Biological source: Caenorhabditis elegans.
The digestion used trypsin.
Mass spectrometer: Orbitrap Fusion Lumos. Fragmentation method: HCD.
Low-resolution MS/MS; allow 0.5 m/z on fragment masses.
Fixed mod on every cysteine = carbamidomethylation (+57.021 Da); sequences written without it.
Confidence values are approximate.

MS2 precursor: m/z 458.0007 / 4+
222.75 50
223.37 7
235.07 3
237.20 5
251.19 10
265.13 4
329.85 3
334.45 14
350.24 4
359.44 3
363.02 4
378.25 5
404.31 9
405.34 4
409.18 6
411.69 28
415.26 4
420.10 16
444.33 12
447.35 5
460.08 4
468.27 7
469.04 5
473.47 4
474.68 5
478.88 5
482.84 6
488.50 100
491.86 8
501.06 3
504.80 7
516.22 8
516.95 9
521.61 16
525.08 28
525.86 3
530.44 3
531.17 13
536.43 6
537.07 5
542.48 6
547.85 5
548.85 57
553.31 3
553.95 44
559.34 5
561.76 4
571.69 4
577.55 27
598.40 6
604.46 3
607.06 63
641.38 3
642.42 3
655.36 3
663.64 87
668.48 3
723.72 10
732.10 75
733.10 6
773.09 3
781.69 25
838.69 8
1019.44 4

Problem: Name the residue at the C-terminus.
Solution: R, arginine.

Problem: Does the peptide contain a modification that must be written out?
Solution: No reportable modification.

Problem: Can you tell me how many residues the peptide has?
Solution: 15 residues in total.

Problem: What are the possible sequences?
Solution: VAPVHLYNNYVDIRR [99%]

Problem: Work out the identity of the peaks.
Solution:
| m/z | ion |
|---|---|
| 222.75 | y3²⁺ |
| 411.69 | y6²⁺ |
| 444.33 | y3 |
| 468.27 | y7²⁺ |
| 488.50 | y11³⁺ |
| 504.80 | b9²⁺ |
| 516.22 | y8-H2O²⁺ |
| 521.61 | y12³⁺ |
| 525.08 | y8²⁺ |
| 553.95 | y13³⁺ |
| 559.34 | y4 |
| 577.55 | y14³⁺ or b10-H2O²⁺ |
| 607.06 | y9²⁺ |
| 641.38 | y5-NH3 |
| 663.64 | y10²⁺ |
| 732.10 | y11²⁺ |
| 781.69 | y12²⁺ |

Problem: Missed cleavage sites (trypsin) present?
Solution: The number of missed sites is 1: after R14.

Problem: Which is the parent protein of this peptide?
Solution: Kynureninase (kynu-1, Q18026), residues 449 to 463.

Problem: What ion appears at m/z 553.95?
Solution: What appears at m/z 553.95 is y13³⁺, namely the last 13 residues (PVHLYNNYVDIRR), charge 3+.